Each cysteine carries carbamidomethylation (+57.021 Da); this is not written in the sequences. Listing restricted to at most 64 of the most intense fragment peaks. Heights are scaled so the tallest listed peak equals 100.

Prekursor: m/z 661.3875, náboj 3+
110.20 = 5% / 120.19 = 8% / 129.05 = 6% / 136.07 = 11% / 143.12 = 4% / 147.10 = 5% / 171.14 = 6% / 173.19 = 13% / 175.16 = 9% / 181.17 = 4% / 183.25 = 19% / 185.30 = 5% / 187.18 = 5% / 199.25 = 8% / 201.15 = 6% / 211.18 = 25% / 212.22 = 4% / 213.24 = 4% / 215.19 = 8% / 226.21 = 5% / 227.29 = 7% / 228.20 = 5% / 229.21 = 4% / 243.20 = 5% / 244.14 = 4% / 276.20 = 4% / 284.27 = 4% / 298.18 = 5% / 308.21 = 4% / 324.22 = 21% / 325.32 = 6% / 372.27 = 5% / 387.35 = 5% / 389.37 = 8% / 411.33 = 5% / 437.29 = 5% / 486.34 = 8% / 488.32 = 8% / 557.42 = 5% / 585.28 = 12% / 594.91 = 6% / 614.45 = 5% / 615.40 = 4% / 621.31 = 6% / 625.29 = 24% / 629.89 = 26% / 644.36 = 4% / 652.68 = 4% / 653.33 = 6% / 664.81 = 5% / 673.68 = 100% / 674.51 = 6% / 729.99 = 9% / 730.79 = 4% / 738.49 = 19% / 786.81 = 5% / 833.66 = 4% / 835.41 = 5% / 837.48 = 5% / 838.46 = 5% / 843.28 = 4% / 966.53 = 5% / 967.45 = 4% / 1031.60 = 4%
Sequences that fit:
1. SLPLILPPLQEQHEIVR - firm, 99%
Modified residues: none
Chemical formula: C91H152N24O25
Precursor error: +2.3 ppm
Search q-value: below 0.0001
Neutral mass: 1981.141 Da
Residues whose order the peaks leave open: S1-L2, P8-Q12, H13-E14, I15-V16
Peaks accounted for:
  673.68 y11++
  625.29 y10++
  183.25 b2-H2O
  173.19 a2
  729.99 y12++
  175.16 y1
  201.15 b2
  653.33 y5
  387.35 y3
  110.20 imm. H
  411.33 b4
  298.18 b3

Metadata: Sample species: Salmonella phage SPN3US. Proteins were digested with trypsin. Measurements were performed with Orbitrap Fusion Lumos as the instrument. Fragment masses are of low resolution, good to about 0.5 m/z.